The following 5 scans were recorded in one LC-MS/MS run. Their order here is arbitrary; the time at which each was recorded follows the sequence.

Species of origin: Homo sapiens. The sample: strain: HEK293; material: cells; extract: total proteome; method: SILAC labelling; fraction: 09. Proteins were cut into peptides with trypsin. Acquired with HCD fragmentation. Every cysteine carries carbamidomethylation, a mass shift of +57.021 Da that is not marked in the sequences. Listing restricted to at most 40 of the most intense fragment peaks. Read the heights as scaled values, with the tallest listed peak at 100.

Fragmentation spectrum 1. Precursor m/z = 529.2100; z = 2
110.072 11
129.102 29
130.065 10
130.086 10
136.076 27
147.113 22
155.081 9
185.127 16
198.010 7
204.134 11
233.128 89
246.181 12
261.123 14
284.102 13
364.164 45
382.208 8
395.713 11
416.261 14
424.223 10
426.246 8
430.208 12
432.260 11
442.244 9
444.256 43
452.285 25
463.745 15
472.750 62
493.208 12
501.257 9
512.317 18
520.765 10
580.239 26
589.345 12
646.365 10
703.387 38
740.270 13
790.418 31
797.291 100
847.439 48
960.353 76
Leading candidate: PYGCSECGK
P(correct): 0.85
Other contenders: anything else (0.15)
Fragment matches:
129.102 → y1-H2O
130.086 → y1-NH3
136.076 → immonium Y
147.113 → y1
204.134 → y2
233.128 → a2
261.123 → b2
364.164 → y3
493.208 → y4
580.239 → y5
740.270 → y6
797.291 → y7
960.353 → y8
tR = 7.6 min

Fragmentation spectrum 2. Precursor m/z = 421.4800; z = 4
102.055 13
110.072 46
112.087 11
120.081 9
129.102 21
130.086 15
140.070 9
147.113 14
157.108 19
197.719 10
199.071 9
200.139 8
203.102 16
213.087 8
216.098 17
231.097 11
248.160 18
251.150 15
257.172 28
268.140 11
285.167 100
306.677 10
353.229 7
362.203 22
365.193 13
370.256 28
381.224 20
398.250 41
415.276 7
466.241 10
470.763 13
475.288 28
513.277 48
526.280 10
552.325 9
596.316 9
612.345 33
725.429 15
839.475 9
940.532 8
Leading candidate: RQLDTETNLHLNTK
P(correct): 0.90
Fragment matches:
102.055 → immonium E
110.072 → immonium H
112.087 → immonium R-NH3
129.102 → y1-H2O
130.086 → y1-NH3
147.113 → y1
203.102 → internal TE-CO
213.087 → internal TE-H2O
216.098 → internal TN
231.097 → internal TE
248.160 → y2
251.150 → internal LH
257.172 → a2
268.140 → b2-NH3
285.167 → b2
306.677 → y5++
362.203 → y3
365.193 → internal NLH
370.256 → a3
381.224 → b3-NH3
398.250 → b3
466.241 → internal TNLH
470.763 → y8++
475.288 → y4
513.277 → b4
526.280 → y9-H2O++
596.316 → b5-H2O
612.345 → y5
725.429 → y6
839.475 → y7
tR = 23.2 min

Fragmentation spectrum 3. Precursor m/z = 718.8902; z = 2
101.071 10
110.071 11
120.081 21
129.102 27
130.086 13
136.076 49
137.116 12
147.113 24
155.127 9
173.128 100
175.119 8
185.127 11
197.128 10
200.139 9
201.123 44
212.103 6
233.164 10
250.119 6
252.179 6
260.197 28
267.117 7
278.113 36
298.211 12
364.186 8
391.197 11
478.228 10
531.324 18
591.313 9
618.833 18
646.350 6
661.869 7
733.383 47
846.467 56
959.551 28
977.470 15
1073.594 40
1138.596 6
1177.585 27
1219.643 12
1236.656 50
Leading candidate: TVYNLLSDRDLK
P(correct): 0.99
Fragment matches:
129.102 → y1-H2O
130.086 → y1-NH3
136.076 → immonium Y
147.113 → y1
173.128 → a2
201.123 → b2
250.119 → internal YN-CO
260.197 → y2
278.113 → internal YN
364.186 → b3
391.197 → internal YNL
478.228 → b4
531.324 → y4
591.313 → b5
618.833 → y10++
646.350 → y5
733.383 → y6
846.467 → y7
959.551 → y8
1073.594 → y9
1177.585 → b10
1236.656 → y10
tR = 44.2 min

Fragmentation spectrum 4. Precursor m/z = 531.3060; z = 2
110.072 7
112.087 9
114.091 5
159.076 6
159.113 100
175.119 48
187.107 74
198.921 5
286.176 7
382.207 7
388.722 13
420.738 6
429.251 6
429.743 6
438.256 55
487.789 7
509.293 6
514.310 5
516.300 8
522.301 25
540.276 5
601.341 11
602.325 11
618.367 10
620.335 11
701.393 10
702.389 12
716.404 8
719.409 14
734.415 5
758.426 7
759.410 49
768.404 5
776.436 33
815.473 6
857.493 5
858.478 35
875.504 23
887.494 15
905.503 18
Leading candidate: SVVGTSSLRR
P(correct): 0.99
Fragment matches:
112.087 → immonium R-NH3
159.076 → internal GT
159.113 → a2
175.119 → y1
187.107 → b2
286.176 → b3
388.722 → y7++
429.251 → y8-H2O++
429.743 → y8-NH3++
438.256 → y8++
487.789 → y9++
514.310 → y4-NH3
522.301 → parent-H2O++
601.341 → y5-NH3
618.367 → y5
702.389 → y6-NH3
719.409 → y6
758.426 → y7-H2O
759.410 → y7-NH3
776.436 → y7
857.493 → y8-H2O
858.478 → y8-NH3
875.504 → y8
887.494 → b9
tR = 14.4 min

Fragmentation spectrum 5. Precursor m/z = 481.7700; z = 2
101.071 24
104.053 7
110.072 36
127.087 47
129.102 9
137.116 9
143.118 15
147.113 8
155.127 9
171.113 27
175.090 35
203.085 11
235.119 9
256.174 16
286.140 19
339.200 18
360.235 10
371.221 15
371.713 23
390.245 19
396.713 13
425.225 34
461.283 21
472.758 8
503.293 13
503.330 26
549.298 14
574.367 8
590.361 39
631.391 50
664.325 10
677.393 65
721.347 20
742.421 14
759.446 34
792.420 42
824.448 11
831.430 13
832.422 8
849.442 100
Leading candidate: LGDSSLSRK
P(correct): 0.90
Fragment matches:
129.102 → y1-H2O
143.118 → a2
147.113 → y1
171.113 → b2
286.140 → b3
339.200 → y6++
390.245 → y3
396.713 → y7++
425.225 → y8++
472.758 → parent-H2O++
503.330 → y4
590.361 → y5
677.393 → y6
792.420 → y7
831.430 → y8-H2O
832.422 → y8-NH3
849.442 → y8
tR = 8.0 min